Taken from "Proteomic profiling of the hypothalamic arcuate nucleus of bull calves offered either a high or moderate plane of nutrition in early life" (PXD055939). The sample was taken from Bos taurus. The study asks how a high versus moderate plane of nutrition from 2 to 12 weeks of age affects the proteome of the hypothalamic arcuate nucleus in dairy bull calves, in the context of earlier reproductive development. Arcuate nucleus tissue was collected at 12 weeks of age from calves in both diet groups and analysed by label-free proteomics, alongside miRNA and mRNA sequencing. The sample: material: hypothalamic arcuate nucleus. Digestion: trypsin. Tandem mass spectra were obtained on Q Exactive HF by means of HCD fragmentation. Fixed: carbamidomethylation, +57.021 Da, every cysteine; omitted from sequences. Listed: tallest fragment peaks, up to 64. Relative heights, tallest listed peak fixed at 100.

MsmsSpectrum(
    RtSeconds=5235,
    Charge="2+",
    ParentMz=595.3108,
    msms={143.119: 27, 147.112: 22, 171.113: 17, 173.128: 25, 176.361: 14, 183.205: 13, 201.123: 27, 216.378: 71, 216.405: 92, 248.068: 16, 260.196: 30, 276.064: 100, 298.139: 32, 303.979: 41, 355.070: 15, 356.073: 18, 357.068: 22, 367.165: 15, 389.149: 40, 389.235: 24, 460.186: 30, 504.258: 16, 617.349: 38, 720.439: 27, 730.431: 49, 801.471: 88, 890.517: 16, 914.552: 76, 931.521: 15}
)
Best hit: DCLALLDEIK [0.99]
Mods: only the fixed ones
Chemical formula: C51H88N12O18S
Precursor mass error: +0.9 ppm
Bond coverage: 8 of 9
Organism: Bos taurus
Peak annotations: 147.11 -> y1, 248.07 -> a2, 260.20 -> y2, 276.06 -> b2, 389.15 -> b3, 389.24 -> y3, 460.19 -> b4, 504.26 -> y4, 617.35 -> y5, 730.43 -> y6, 801.47 -> y7, 914.55 -> y8